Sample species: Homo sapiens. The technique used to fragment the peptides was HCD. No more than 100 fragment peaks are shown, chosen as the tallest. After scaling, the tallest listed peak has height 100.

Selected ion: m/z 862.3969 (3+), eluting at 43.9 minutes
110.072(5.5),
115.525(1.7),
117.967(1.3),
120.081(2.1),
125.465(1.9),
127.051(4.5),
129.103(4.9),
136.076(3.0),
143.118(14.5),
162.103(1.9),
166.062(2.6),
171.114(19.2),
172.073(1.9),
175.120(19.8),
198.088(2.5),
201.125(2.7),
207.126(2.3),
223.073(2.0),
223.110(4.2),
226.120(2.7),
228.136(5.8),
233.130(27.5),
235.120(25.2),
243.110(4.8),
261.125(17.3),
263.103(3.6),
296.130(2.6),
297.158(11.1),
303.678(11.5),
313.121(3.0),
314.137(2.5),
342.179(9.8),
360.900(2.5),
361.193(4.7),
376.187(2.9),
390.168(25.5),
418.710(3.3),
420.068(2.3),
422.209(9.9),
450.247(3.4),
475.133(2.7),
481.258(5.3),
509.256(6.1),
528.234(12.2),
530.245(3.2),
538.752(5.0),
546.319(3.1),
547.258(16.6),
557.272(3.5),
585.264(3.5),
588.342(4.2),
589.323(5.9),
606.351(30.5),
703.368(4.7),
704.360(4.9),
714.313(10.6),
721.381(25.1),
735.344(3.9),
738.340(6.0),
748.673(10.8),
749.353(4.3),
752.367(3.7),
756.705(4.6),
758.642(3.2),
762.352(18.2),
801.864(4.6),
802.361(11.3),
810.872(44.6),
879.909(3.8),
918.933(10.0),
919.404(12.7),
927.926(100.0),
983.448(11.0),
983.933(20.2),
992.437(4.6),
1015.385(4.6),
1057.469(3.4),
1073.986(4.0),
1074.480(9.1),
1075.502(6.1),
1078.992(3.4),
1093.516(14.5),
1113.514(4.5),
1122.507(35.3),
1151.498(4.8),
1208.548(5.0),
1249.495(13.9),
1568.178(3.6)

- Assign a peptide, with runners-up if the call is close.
  VAGNPYEPHPSEVDQEDDQFRR, probability 0.99

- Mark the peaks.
  175.120  y1
606.351  y4
303.678  y4^2+
721.381  y5
361.193  y5^2+
418.710  y6^2+
1093.516  y8
547.258  y8^2+
1208.548  y9
762.352  y12^2+
927.926  y15^2+
1073.986  y17^2+
1122.507  y18^2+
171.114  b2
228.136  b3
342.179  b4
810.872  b15^2+
588.342  y4-18
589.323  y4-17
703.368  y5-18
704.360  y5-17
1075.502  y8-18
538.752  y8-17^2+
918.933  y15-18^2+
919.404  y15-17^2+
983.448  y16-18^2+
983.933  y16-17^2+
1113.514  y18-18^2+
422.209  b5-17
585.264  b6-17
714.313  b7-17
801.864  b15-18^2+
802.361  b15-17^2+
143.118  a2
172.073  internal-GN
207.126  internal-PH-28
233.130  internal-PY-28
235.120  internal-PH
243.110  internal-AGN
261.125  internal-PY
314.137  internal-PSE
390.168  internal-PYE
528.234  internal-PSEVD
110.072  imm. H
120.081  imm. F
136.076  imm. Y
1074.480  y17^2+ 13C

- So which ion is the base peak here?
  The m/z 927.926 peak is y15^2+, meaning the last 15 residues (PHPSEVDQEDDQFRR), charge 2+.

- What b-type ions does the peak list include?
  b2, b3, b4 and b15.